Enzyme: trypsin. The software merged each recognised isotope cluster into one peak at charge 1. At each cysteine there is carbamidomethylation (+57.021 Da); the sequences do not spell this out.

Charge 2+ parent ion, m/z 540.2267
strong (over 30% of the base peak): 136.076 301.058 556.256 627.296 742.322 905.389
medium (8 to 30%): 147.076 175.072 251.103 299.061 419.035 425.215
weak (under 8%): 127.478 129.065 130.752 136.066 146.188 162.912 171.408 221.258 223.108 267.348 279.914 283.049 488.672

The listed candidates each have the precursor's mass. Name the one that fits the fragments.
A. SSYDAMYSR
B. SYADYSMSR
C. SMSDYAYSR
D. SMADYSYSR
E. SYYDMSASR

The answer is SSYDAMYSR, option A. Looking at matched b and y ions, we get 6 for A, 1 for B, 1 for C, 1 for D and 1 for E.

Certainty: confident, 99%
Interpreted peaks:
y6 742.322
y5 627.296
imm Y 136.076
y7 905.389
y4 556.256
a2 147.076
y3 425.215
internal SY 251.103
b2 175.072
internal SY-CO 223.108